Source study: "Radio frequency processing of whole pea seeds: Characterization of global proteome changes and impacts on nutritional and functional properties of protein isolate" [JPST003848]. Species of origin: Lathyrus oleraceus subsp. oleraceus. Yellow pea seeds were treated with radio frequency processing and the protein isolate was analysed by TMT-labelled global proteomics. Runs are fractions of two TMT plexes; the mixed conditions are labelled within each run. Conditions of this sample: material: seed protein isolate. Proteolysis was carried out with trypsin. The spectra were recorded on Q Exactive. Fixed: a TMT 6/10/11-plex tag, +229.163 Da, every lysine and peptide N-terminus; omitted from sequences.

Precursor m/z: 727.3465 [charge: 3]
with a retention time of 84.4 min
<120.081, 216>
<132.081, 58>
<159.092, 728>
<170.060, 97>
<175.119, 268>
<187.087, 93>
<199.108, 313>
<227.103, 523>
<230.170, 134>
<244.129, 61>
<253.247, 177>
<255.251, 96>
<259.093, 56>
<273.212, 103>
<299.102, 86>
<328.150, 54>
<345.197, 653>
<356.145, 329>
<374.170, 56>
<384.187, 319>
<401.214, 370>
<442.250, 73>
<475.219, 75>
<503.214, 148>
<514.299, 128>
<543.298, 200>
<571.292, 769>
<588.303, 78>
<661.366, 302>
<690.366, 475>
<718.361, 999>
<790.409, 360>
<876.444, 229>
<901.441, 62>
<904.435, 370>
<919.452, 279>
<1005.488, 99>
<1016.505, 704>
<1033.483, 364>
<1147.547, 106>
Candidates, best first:
* DPEFWEMPEEFLPER, 0.99
Modifications: only the fixed ones
Monoisotopic mass: 2179.0135 Da
Cleavages seen: 13 of 14
Source protein: Cytochrome P450 71A1 (KIW84_053466, A0A9D4WSV0)
Organism: Pisum sativum
Measured neutral mass: 2179.018 Da
Order not fixed by the main ion series: P13-E14
Assigned peaks: 120.081 -> F immonium, 159.092 -> W immonium, 175.119 -> y1+, 199.108 -> internal-PE-CO, 227.103 -> internal-PE, 230.170 -> intact tag, 259.093 -> internal-EE, 345.197 -> b1+, 356.145 -> internal-PEE, 374.170 -> internal-PEF, 384.187 -> y3-NH3+, 401.214 -> y3+, 442.250 -> b2+, 503.214 -> internal-PEEF, 514.299 -> y4+, 543.298 -> a3+, 571.292 -> b3+, 661.366 -> y5+, 690.366 -> a4+, 718.361 -> b4+, 790.409 -> y6+, 876.444 -> a5+, 901.441 -> y7-H2O+, 904.435 -> b5+, 919.452 -> y7+, 1005.488 -> a6+, 1016.505 -> y8+, 1033.483 -> b6+, 1147.547 -> y9+